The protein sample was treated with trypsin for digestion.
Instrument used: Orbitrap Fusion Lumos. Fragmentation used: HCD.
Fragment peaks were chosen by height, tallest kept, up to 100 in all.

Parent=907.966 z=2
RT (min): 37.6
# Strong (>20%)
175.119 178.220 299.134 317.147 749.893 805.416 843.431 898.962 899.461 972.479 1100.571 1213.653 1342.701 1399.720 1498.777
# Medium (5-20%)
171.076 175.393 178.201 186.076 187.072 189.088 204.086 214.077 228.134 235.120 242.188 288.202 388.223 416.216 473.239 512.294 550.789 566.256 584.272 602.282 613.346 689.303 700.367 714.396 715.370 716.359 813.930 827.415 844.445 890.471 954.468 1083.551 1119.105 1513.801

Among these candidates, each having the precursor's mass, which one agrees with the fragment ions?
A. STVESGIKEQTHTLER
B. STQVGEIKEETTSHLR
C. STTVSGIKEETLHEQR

B; STQVGEIKEETTSHLR.

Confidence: very strong
Annotation: 175.12 (y1), 288.20 (y2), 512.29 (y4), 613.35 (y5), 714.40 (y6), 843.43 (y7), 972.48 (y8), 1100.57 (y9), 550.79 (y9^2), 1213.65 (y10), 1342.70 (y11), 1399.72 (y12), 700.37 (y12^2), 1498.78 (y13), 749.89 (y13^2), 813.93 (y14^2), 189.09 (b2), 317.15 (b3), 416.22 (b4), 473.24 (b5), 602.28 (b6), 715.37 (b7), 954.47 (y8-H2O), 805.42 (y14-NH3^2), 171.08 (b2-H2O), 299.13 (b3-H2O), 584.27 (b6-H2O), 1083.55 (b10-H2O), 388.22 (a4), 898.96 (p-H2O^2), 899.46 (p-NH3^2), 187.07 (int. GE), 228.13 (int. QV), 242.19 (int. IK)